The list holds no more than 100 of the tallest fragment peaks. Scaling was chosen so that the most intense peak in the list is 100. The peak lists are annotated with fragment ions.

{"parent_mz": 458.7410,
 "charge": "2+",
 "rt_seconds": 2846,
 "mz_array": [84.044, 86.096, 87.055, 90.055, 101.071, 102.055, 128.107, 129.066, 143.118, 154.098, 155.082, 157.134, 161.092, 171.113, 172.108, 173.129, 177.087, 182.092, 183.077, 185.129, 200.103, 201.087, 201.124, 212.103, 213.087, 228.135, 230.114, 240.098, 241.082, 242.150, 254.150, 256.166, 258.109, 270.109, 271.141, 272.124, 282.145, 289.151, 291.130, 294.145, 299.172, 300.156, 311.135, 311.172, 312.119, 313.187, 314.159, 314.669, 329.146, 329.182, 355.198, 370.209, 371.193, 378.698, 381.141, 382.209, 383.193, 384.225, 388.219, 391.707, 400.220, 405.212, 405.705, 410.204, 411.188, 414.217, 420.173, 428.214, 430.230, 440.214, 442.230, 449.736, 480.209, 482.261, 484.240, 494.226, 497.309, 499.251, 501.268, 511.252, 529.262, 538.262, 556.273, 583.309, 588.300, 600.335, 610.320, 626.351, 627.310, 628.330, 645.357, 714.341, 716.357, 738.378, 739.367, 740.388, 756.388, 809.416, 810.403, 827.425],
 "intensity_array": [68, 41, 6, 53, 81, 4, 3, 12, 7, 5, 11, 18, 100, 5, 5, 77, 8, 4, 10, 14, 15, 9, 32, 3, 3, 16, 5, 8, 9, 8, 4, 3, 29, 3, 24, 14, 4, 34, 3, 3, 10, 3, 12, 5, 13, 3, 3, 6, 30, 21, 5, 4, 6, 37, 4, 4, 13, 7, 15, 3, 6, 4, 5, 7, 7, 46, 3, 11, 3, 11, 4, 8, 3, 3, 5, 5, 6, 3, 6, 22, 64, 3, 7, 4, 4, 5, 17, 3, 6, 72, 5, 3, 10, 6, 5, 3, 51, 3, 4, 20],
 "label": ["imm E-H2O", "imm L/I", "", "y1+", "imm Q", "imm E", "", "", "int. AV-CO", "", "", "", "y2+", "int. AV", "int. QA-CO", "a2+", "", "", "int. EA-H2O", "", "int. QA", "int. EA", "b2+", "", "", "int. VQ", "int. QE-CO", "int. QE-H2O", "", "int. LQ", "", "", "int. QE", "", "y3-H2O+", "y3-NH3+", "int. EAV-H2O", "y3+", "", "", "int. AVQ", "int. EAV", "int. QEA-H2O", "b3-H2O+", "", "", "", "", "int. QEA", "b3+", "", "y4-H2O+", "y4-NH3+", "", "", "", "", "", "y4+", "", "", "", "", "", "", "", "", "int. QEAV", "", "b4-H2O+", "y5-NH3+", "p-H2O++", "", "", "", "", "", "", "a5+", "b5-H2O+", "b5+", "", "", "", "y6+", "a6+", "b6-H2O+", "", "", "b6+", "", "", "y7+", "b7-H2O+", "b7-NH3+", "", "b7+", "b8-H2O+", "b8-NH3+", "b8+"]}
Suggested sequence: SLQEAVQAA - 95%; or SLQAEVQAA - 5%
Modifications: none
Elemental formula: C38H65N11O15
Mass error: +1.4 ppm
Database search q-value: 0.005
Neutral mass: 915.467 Da
Likely interfering peptide: ALAQIENSA (2+), giving y2+ 177.087, b2+ 185.129, b3+ 256.166, y3+ 291.130, b4+ 384.225, y4+ 420.173, b5+ 497.309, b6+ 626.351

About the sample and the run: The origin of the sample is Homo sapiens. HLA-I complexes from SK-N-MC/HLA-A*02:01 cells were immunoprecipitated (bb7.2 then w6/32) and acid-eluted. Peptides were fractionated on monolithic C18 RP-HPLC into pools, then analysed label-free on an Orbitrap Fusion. The sample: run type: fraction series; strain: SK-N-MC expressing HLA-A*02:01; material: cells; health: Ewing sarcoma; treatment: interferon gamma; dose: 100 IU/mL; time: 24 h; extract: HLA class I peptides (bb7.2 immunoprecipitation); fraction: 2. No protease was added before measurement. MS2 spectra: HCD, acquired on Orbitrap Fusion.